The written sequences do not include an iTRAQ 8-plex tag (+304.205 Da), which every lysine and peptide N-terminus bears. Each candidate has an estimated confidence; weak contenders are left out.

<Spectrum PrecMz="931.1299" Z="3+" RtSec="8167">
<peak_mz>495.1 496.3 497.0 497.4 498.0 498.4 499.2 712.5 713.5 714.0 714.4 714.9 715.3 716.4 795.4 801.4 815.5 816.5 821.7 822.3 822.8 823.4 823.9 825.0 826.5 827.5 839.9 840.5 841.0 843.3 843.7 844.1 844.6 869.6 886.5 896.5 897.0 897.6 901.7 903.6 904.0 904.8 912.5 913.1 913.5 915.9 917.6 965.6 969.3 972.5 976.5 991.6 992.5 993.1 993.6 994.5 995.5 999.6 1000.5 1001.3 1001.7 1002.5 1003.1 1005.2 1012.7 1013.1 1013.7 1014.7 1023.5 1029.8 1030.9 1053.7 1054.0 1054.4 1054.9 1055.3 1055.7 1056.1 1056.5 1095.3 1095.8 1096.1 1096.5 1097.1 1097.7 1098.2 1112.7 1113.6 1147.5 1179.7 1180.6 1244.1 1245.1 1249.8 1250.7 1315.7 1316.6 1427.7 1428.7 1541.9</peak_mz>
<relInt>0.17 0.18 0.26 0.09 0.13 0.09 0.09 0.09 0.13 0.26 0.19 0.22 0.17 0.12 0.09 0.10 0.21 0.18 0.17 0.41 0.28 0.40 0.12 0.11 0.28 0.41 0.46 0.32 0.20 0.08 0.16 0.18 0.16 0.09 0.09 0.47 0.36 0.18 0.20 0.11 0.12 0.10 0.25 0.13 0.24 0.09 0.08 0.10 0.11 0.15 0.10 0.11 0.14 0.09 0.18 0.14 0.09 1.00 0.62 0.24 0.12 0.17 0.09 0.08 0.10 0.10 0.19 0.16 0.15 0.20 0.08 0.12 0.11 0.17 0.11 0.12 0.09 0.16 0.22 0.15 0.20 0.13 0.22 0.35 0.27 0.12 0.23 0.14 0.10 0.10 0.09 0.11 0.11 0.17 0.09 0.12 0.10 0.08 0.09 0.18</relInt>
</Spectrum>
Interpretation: EQQN[Deamidated]AFYEILHLPN[Deamidated]LNEEQR (0.15); or EQ[Deamidated]QNAFYEILHLPN[Deamidated]LNEEQR (0.10); or EQQN[Deamidated]AFYEILHLPNLN[Deamidated]EEQR (0.05); or EQQ[Deamidated]NAFYEILHLPN[Deamidated]LNEEQR (0.05); or other (0.65)
Interpreted peaks for the first candidate:
- 839.9: b11^2
- 896.5: b12^2
- 903.6: y7
- 1023.5: b6
- 1179.7: y19^2
- 1245.1: b18^2
- 1315.7: b8
- 1316.6: b8 isotope
- 1428.7: b9
- 1541.9: b10

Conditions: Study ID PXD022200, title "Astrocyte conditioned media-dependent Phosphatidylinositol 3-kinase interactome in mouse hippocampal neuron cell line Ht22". Taxonomy: Mus musculus. The study asks which proteins bind neuronal PI3K in response to astrocyte-secreted signals. Sample conditions: strain: Ht22; material: cells; extract: PI3K p85 immunoprecipitate; mixed channels: astrocyte conditioned media x3, cell-free media x3, blocking-peptide negative control. For digestion, trypsin was used. Acquisition details: instrument Orbitrap Fusion, fragmentation CID. Fragment tolerance: 0.5 m/z.